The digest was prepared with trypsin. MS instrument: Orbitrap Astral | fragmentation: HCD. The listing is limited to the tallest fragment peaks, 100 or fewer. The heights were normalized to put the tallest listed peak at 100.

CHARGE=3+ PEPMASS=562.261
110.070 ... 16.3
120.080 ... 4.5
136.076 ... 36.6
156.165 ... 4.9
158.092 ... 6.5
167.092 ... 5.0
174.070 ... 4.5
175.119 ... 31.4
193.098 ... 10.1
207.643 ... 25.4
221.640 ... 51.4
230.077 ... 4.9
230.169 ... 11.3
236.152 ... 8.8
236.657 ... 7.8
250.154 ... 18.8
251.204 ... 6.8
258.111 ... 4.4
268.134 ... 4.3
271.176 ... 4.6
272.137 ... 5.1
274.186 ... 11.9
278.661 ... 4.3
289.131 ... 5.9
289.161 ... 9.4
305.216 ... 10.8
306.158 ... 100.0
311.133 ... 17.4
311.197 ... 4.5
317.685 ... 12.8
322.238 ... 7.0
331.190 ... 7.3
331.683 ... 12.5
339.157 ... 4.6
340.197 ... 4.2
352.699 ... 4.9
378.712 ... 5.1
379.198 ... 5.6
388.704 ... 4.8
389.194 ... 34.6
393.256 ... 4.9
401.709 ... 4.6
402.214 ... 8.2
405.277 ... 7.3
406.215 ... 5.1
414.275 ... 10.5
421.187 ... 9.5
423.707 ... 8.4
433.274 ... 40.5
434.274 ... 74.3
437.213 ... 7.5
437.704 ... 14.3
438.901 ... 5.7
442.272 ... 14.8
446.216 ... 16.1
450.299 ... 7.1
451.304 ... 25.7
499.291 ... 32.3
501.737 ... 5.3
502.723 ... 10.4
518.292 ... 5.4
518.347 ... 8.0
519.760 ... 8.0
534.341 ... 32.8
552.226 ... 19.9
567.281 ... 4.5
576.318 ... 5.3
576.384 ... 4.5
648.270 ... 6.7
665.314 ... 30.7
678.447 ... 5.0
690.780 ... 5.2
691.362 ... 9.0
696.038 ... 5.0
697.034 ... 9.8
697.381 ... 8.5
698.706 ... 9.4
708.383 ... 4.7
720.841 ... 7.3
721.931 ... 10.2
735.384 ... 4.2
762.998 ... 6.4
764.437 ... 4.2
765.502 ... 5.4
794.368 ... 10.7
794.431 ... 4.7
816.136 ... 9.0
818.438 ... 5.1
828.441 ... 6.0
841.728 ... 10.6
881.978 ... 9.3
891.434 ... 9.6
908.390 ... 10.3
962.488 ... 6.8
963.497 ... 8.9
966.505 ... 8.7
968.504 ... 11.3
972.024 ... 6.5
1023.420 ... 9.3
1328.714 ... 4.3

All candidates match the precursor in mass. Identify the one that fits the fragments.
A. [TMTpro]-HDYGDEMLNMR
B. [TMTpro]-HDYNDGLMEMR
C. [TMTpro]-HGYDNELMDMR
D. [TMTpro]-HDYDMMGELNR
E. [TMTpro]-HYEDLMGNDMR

Option C. b and y ion matches: 6 for A, 4 for B, 16 for C, 4 for D and 6 for E.

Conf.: secure
Matched peaks: y1 175.119; y2 306.158; y3 421.187; y4 552.226; y5 665.314; y7 908.390; y8 1023.420; b1 442.272; b1++ 221.640; b2 499.291; b2++ 250.154; b3++ 331.683; b4++ 389.194; b5 891.434; b5++ 446.216; b7++ 567.281; y1-NH3 158.092; y2-NH3 289.131; b5-H2O++ 437.213; b5-NH3++ 437.704; b6-H2O++ 501.737; a1 414.275; internal-DN 230.077; imm(H) 110.070; imm(Y) 136.076; cleaved tag 305.216